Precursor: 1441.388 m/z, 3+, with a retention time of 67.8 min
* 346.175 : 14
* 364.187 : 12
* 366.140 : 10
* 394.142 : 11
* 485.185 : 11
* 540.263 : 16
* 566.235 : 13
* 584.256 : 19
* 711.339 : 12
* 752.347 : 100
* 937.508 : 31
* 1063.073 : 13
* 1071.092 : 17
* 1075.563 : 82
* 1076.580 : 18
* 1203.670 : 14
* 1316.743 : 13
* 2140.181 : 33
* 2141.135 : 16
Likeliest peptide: VTYM(ox)TAQGDPEEEVIGTVM(ox)VPGSQNNLLLKPLLPDTEYK (prob. 0.60); else other (prob. 0.40)
Precursor neutral mass: 4321.142 Da
Interpreted peaks:
ion	m/z
b3-H2O	346.175
b3	364.187
internal PEEE	485.185
y4	540.263
internal PEEEV	584.256
y6	752.347
y9	1075.563
y10	1203.670
y11	1316.743
y19	2140.181

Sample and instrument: Sample source (organism): Homo sapiens. Sample conditions: material: skin, hip; extract: cellular fraction (NaCl/CHAPS). Cleavage enzyme: trypsin. Tandem mass spectra were obtained on LTQ Orbitrap Velos.